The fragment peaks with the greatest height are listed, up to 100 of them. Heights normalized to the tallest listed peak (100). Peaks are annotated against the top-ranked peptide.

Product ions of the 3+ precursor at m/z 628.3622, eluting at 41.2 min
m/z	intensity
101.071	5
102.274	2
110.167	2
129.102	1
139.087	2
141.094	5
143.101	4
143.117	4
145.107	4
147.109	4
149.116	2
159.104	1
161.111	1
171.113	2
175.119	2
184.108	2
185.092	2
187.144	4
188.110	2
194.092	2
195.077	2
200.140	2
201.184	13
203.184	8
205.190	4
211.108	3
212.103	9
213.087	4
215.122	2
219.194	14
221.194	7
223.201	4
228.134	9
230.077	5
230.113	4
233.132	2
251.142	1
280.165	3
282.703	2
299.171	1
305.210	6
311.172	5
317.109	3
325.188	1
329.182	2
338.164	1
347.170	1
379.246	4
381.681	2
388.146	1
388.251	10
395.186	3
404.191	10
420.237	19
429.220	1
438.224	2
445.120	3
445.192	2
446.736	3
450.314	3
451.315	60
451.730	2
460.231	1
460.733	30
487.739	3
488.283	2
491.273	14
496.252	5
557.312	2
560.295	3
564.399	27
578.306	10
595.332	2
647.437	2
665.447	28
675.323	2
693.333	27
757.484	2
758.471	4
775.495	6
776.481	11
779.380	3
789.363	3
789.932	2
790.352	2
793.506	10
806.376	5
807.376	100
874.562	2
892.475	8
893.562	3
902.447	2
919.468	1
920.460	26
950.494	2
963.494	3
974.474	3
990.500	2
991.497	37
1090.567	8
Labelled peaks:
mz,ion
451.315,y1 +K[iTRAQ8plex]
564.399,y2 +L
282.703,y2(2+)
665.447,y3 +T
793.506,y4 +Q
420.237,b1 +[iTRAQ8plex]-D
491.273,b2 +A
578.306,b3 +S
693.333,b4 +D
807.376,b5 +N
920.460,b6 +L
991.497,b7 +A
1090.567,b8 +V
647.437,y3-H2O
775.495,y4-H2O
776.481,y4-NH3
388.251,y4-H2O(2+)
874.562,y5-H2O
560.295,b3-H2O
675.323,b4-H2O
789.363,b5-H2O
790.352,b5-NH3
902.447,b6-H2O
974.474,b7-NH3
779.380,a5
892.475,a6
963.494,a7
143.117,int AV-CO
171.113,int AV
200.140,int NL-CO
212.103,int QT-H2O
228.134,int NL
230.077,int DN
230.113,int QT
299.171,int NLA
311.172,int VQT-H2O
317.109,int SDN
329.182,int VQT
388.146,int ASDN
101.071,imm Q
305.210,intact tag
Best hit: [iTRAQ8plex]-DASDNLAVQTLK[iTRAQ8plex]
Assignment confidence: confident, 99%
PTMs: an iTRAQ 8-plex tag on the N-terminus and an iTRAQ 8-plex tag on K12
Molecular formula: C67[13C]14H139N21[15N]2O27
Intensity explained: 69%
Bonds covered: 11 of 11
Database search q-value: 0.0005
Neutral mass: 1882.065 Da
Order not fixed by the main ion series: none

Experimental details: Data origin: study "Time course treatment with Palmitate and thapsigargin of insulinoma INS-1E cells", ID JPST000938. Organism: Rattus rattus. Sample details: material: INS-1E insulinoma cells; strain: INS-1E. Protease: trypsin. Recorded with HCD fragmentation (instrument: LTQ Orbitrap Velos).